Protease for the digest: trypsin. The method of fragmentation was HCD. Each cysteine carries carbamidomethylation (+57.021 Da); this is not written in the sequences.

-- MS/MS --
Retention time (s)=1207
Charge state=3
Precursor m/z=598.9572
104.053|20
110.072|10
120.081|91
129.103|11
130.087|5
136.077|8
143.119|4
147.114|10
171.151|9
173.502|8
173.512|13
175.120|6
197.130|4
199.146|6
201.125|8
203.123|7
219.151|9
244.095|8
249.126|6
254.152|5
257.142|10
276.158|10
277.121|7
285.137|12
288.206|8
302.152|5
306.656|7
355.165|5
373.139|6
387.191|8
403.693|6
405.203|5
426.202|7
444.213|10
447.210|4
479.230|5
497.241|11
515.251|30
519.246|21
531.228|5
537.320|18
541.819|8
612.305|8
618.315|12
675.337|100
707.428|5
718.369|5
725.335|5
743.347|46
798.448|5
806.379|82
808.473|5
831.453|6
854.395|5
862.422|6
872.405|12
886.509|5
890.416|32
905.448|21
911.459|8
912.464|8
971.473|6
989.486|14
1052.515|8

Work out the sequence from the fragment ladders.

Taking the precursor at m/z 598.9572 with its charge of 3+, we get a neutral mass of 1793.850 Da.

y-ion series, C-terminus onward, starting at 19.018 (water plus a proton):
y1 147.114: +128.096 = K
y2 276.158: +129.044 = E
y3 405.203: +129.045 = E
y4 519.246: +114.043 = N
y5 618.315: +99.069 = V
y6 675.337: +57.022 = G
y7 806.379: +131.042 = M
y8 905.448: +99.069 = V
y9 1052.515: +147.067 = F
Going from the last y ion to the whole peptide (MH+): 742.34 = residues left unassigned

b series, N-terminal end first, starting from the mass of a proton (1.007):
b(n) 444.213: +443.206 = residues left unassigned
b(n) 515.251: +71.038 = A
b(n) 612.305: +97.054 = P
b(n) 743.347: +131.042 = M
b(n) 890.416: +147.069 = F
b(n) 989.486: +99.070 = V

These steps get as far as {443.206}APMFVMGVNEEK, leaving the gaps open.

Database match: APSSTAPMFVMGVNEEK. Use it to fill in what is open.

The gap of 443.206 is APSST, calculated 443.202.
The whole peptide comes to 1793.833 Da, against 1793.850 measured.

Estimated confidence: 98%
Fragment ions: 104.053 is imm M; 120.081 is imm F; 129.103 is y1-H2O; 130.087 is y1-NH3; 147.114 is y1; 244.095 is NE internal; 276.158 is y2; 373.139 is NEE internal; 387.191 is y3-H2O; 403.693 is y7^2; 405.203 is y3; 426.202 is b5-H2O; 444.213 is b5; 447.210 is APMF internal; 497.241 is b6-H2O; 515.251 is b6; 519.246 is y4; 612.305 is b7; 618.315 is y5; 675.337 is y6; 725.335 is b8-H2O; 743.347 is b8; 806.379 is y7; 862.422 is a9; 872.405 is b9-H2O; 890.416 is b9; 905.448 is y8; 971.473 is b10-H2O; 989.486 is b10; 1052.515 is y9